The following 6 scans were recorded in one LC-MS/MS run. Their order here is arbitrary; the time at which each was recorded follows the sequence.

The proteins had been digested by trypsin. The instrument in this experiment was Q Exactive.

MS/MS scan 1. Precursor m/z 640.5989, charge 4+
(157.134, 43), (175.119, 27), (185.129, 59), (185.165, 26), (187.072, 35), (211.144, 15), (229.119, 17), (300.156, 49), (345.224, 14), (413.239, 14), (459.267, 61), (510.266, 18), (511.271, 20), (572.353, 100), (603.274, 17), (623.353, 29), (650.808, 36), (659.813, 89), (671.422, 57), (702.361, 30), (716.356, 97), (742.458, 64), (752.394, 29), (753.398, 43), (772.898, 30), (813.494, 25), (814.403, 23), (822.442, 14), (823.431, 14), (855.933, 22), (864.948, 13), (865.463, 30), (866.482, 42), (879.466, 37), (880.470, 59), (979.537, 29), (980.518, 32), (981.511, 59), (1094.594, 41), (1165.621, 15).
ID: IPVFHDDQHGTAIITTAAVLNGLR, near certain
Ion assignments:
175.12: y1
211.14: b2
345.22: y3
459.27: y4
572.35: y5
650.81: b12-H2O++
659.81: b12++
671.42: y6
716.36: b13++
742.46: y7
772.90: b14++
813.49: y8
864.95: b16-H2O++
Probable second peptide in the scan: LALDLEIATYR [z=2] - b2 185.13, b4 413.24, y4 510.27, y5 623.35, y6 752.39
Elution time: 45.6 minutes

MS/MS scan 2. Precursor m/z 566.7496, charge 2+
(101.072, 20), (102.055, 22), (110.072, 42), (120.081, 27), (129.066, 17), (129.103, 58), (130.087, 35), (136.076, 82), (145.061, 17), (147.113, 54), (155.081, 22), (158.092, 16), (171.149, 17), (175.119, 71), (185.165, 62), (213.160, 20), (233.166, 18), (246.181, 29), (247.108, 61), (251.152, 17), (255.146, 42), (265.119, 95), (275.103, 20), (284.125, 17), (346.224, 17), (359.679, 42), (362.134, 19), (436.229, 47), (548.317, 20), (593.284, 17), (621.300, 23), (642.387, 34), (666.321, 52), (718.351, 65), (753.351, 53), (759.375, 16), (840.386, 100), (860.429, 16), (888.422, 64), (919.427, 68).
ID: EYSSTEFNR, near certain
Ion assignments:
102.06: a1
120.08: Imm-F
136.08: Imm-Y
158.09: y1-NH3
175.12: y1
265.12: a2
275.10: b2-H2O
362.13: b3-H2O
436.23: y3
666.32: y5
753.35: y6
840.39: y7
Elution time: 20.7 minutes

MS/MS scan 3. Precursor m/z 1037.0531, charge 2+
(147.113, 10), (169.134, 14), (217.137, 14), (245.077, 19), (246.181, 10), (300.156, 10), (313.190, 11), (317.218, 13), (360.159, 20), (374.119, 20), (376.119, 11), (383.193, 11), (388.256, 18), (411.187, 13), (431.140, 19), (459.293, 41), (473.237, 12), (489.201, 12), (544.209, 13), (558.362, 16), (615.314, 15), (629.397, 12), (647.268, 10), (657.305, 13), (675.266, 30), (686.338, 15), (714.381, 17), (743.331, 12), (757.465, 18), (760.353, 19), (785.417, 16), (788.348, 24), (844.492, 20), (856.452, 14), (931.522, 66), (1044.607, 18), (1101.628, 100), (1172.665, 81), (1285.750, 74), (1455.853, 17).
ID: LMDEEGILAGISSGAAVAAAVK, near certain
Ion assignments:
147.11: y1
217.14: a2
245.08: internal DE
246.18: y2
300.16: internal EGI
313.19: internal AAVA
317.22: y3
360.16: b3
374.12: internal DEE
376.12: internal MDE
388.26: y4
431.14: internal DEEG
459.29: y5
489.20: b4
558.36: y6
629.40: y7
647.27: a6
675.27: b6
760.35: a7
788.35: b7
844.49: y10
931.52: y11
1044.61: y12
1101.63: y13
1172.67: y14
1285.75: y15
1455.85: y17
Elution time: 54.1 minutes

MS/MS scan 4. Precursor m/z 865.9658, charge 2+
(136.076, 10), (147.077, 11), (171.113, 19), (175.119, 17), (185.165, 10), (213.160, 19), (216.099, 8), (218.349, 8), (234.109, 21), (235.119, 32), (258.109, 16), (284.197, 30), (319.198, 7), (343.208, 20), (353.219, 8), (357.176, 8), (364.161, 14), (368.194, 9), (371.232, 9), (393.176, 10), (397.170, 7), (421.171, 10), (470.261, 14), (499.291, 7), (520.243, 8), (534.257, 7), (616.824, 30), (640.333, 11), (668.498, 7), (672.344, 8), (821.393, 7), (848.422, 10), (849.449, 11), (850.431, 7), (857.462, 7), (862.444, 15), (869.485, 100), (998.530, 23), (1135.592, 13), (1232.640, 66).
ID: VALSQPHEPGATTVPAR, near certain
Ion assignments:
171.11: b2
175.12: y1
216.10: internal SQ
235.12: internal PH
284.20: b3
343.21: y3
353.22: b4-H2O
364.16: internal PHE
371.23: b4
499.29: b5
616.82: y12++
672.34: y13-NH3++
862.44: b8
869.49: y9
998.53: y10
1135.59: y11
1232.64: y12
Elution time: 21.8 minutes

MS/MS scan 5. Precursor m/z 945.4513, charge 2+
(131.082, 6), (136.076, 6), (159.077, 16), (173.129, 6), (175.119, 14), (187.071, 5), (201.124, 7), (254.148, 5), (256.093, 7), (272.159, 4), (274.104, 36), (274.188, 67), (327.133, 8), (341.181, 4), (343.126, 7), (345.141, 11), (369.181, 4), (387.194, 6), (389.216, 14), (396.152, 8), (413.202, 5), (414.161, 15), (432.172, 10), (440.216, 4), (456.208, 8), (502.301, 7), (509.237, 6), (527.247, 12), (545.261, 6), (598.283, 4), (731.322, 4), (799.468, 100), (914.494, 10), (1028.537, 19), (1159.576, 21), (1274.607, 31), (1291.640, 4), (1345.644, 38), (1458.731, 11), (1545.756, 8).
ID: SADASLADMNDPSLLDVR, near certain
Ion assignments:
131.08: a2
159.08: b2
173.13: internal SL-CO
175.12: y1
187.07: internal AD
201.12: internal SL
254.15: internal ASL-H2O
256.09: b3-H2O
272.16: internal ASL
274.10: b3
274.19: y2
327.13: b4-H2O
345.14: b4
389.22: y3
413.20: internal DPSL
414.16: b5-H2O
432.17: b5
502.30: y4
527.25: b6-H2O
545.26: b6
598.28: b7-H2O
731.32: b8
799.47: y7
914.49: y8
1028.54: y9
1159.58: y10
1274.61: y11
1345.64: y12
1458.73: y13
1545.76: y14
Elution time: 41.8 minutes

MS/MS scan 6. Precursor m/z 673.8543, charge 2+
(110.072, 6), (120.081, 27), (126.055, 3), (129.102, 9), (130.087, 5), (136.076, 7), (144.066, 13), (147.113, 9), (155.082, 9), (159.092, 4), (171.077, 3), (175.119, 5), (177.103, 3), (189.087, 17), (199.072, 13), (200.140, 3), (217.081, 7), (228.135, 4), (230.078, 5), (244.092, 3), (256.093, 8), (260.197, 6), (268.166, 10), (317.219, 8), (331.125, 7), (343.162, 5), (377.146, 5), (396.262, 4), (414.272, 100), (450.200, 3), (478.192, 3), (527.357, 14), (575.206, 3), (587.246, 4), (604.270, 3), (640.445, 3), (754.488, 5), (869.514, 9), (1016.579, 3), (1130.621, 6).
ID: DTGGFDNIIPGLK, near certain
Ion assignments:
120.08: Imm-F
129.10: y1-H2O
130.09: y1-NH3
147.11: y1
155.08: internal PG
189.09: a2
199.07: b2-H2O
200.14: internal NI-CO
217.08: b2
228.14: internal NI
230.08: internal DN
256.09: b3-H2O
260.20: y2
268.17: internal IPG
317.22: y3
331.13: b4
343.16: internal DNI
377.15: internal FDN
396.26: y4-H2O
414.27: y4
450.20: a5
478.19: b5
527.36: y5
575.21: b6-H2O
640.45: y6
754.49: y7
869.51: y8
1016.58: y9
1130.62: y11
Elution time: 46.0 minutes